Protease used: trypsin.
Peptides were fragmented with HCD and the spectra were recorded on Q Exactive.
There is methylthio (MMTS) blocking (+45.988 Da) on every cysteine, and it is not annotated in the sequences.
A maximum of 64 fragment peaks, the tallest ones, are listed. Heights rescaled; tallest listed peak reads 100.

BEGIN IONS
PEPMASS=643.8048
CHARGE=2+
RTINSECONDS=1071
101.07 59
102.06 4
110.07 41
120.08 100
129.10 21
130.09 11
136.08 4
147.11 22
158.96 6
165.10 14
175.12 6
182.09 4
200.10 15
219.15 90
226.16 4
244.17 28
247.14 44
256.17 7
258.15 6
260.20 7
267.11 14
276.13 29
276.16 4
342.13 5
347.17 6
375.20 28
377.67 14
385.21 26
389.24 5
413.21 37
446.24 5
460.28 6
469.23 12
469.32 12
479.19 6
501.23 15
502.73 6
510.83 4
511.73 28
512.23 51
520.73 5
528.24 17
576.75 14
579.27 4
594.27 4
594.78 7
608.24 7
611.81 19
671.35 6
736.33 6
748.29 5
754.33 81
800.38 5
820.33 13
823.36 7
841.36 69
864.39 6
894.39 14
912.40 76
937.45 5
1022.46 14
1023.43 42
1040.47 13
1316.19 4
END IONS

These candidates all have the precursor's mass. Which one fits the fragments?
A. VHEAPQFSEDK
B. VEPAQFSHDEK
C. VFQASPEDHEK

It's C: VFQASPEDHEK.

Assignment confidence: confident
Labelled peaks: imm Q (101.07); imm E (102.06); imm H (110.07); imm F (120.08); y1-H2O+ (129.10); y1-NH3+ (130.09); y1+ (147.11); int(QA) (200.10); a2+ (219.15); b2+ (247.14); y2-H2O+ (258.15); int(HE) (267.11); int(FQ) (276.13); y2+ (276.16); int(PED) (342.13); int(FQA) (347.17); b3+ (375.20); y6++ (377.67); y3+ (413.21); b4+ (446.24); y9-H2O++ (511.73); y9-NH3++ (512.23); y9++ (520.73); y4+ (528.24); y10++ (594.27); y6-H2O+ (736.33); y6+ (754.33); y7-H2O+ (823.36); y7+ (841.36); y8-H2O+ (894.39); y8+ (912.40); y9-H2O+ (1022.46); y9-NH3+ (1023.43); y9+ (1040.47)